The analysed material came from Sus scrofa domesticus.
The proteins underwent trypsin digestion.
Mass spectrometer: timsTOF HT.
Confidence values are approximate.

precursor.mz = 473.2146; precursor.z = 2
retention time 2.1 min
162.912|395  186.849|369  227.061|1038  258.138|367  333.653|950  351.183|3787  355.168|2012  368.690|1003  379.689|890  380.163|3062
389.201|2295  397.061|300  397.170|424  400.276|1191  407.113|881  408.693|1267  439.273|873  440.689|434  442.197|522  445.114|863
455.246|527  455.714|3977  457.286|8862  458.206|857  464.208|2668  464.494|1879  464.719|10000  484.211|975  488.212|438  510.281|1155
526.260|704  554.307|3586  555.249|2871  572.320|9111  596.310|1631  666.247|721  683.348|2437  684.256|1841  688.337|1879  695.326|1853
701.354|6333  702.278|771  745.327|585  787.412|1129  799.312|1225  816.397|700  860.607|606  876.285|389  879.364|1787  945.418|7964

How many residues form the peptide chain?
Residue count: 8.

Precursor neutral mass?
944.415 Da; that is (m/z − 1.00728) times 2.

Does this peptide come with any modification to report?
No modifications to list.

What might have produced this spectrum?
EDEDGRPK (0.99)

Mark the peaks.
351.18: y6^2
408.69: y7^2
457.29: y4
464.21: p-H2O^2
554.31: y5-H2O
572.32: y5
683.35: y6-H2O
684.26: b6-H2O
701.35: y6
702.28: b6
799.31: b7
816.40: y7

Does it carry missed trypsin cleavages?
The peptide contains none.